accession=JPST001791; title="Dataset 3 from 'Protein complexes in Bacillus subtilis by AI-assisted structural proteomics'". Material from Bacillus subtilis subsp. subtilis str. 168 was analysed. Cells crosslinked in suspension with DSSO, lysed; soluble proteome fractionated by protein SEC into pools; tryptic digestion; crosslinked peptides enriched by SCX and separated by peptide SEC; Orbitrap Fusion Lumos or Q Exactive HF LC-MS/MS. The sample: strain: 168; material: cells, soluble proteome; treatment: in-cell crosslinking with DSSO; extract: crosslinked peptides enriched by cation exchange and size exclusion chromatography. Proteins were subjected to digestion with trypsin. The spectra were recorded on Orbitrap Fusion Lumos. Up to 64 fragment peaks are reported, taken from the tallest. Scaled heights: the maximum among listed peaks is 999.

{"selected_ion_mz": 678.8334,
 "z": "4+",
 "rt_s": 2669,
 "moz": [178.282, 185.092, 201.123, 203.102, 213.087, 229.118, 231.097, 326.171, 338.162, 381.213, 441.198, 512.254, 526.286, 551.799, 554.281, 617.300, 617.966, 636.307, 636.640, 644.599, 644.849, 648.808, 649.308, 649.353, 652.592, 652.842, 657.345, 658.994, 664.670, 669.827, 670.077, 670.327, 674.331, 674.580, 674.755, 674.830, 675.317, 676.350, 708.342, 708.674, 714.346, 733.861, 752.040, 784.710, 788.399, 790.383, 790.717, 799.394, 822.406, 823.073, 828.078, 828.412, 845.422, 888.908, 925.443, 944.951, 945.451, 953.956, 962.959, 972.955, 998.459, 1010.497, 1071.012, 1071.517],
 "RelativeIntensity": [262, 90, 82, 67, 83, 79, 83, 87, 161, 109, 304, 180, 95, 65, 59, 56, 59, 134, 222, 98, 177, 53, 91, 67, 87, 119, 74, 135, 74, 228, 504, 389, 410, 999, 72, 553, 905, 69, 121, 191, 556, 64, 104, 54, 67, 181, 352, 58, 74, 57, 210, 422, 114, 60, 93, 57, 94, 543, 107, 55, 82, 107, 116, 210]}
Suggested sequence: ETIDIPVHLHTHDTSGNGIYMYAK (confidence 90%)
Precursor error: +1.2 ppm | Matched intensity: 64% | Bonds covered: 10 of 23 | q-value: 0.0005 | Source protein: Pyruvate carboxylase (pyc, Q9KWU4) | Protein positions: 732-755 | Protein's organism: Bacillus subtilis | Stretches of unproven order: E1-T2, P6-V7, H8-N17, Y22-K24
Explained peaks: 674.580 [prec-NH3^4] | 675.317 [y5] | 714.346 [y19^3] | 674.830 [prec-NH3^4 iso1] | 953.956 [b18-H2O^2] | 828.412 [y22^3 iso1] | 674.331 [prec-H2O^4] | 790.717 [y21^3 iso1] | 441.198 [b4-H2O] | 828.078 [y22^3] | 1071.517 [y19^2 iso1] | 790.383 [y21^3] | 512.254 [y4] | 338.162 [y5^2] | 1071.012 [y19^2] | 845.422 [y7] | 381.213 [y3] | 962.959 [b18^2] | 1010.497 [b19-H2O^2] | 752.040 [y20^3] | 925.443 [b17-H2O^2] | 326.171 [b3-H2O] | 213.087 [b2-H2O] | 231.097 [b2] | 201.123 [y2-NH3] | 229.118 [internal-ID] | 203.102 [a2] | 788.399 [y6] | 554.281 [b5-H2O] | 972.955 [y17^2]